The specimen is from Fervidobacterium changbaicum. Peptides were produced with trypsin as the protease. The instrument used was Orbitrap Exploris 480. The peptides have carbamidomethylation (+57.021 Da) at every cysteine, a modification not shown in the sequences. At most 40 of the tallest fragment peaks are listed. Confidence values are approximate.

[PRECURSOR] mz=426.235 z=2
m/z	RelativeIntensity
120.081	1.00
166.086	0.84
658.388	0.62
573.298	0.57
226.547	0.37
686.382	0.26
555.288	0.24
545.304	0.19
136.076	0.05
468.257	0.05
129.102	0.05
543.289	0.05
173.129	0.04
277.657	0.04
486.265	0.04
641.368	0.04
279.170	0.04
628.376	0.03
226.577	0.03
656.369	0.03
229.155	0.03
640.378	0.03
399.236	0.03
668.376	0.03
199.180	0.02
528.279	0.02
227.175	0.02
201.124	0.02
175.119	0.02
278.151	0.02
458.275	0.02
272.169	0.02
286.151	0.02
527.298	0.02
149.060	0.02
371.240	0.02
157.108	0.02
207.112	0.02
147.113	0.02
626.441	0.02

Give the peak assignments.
{"imm(F)": 120.08, "y1": 166.09, "internal LS-CO": 173.13, "internal LS": 201.12, "b5-H2O++": 278.15, "y2": 279.17, "b2": 286.15, "a3": 371.24, "b3": 399.24, "a4": 458.28, "b4-H2O": 468.26, "b4": 486.27, "a5": 545.30, "b5-H2O": 555.29, "b5": 573.30, "a6": 658.39, "b6-H2O": 668.38, "b6": 686.38}

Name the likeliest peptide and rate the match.
RELSSLF
Confidence: 98%
Next best: n/a